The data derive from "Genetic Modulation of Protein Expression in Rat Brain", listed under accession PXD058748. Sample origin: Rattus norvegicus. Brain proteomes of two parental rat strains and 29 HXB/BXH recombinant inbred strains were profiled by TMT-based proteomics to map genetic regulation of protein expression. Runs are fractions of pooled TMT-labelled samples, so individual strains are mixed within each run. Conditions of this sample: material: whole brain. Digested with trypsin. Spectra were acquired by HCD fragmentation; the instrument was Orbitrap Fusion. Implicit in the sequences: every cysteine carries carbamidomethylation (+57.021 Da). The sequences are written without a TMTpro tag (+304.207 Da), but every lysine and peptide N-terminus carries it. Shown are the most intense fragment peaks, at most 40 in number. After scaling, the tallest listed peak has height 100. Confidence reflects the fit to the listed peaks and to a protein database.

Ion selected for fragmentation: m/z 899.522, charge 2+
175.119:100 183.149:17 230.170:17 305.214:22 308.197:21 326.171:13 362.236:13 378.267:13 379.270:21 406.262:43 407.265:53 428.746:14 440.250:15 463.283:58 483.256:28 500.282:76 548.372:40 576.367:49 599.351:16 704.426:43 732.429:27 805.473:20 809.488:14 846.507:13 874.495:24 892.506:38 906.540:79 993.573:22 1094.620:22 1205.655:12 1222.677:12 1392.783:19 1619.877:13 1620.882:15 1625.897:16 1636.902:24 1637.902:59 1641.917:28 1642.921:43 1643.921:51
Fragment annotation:
175.119: y1
906.540: y8
500.282: y4
463.283: b2
407.265: int(PPIV)
576.367: b3
406.262: b1
704.426: b4
548.372: a3
892.506: b6
483.256: y4-17
874.495: b6-18
993.573: y9
1094.620: y10
305.214: whole tag
308.197: int(PPI)
805.473: b5
1392.783: y13
599.351: y5
809.488: y7
326.171: int(PLD)
378.267: a1
1222.677: y11
1205.655: y11-17
Proposed peptides:
1) TGIQTSPPIVPLDR (confidence 0.99)
Modifications: only the fixed ones
Calculated mass: 1797.0321 Da
Matched intensity: 68%
From protein: Peroxisomal membrane protein PEX16 (Pex16, A0A0G2JWT6)
Residues: 133-146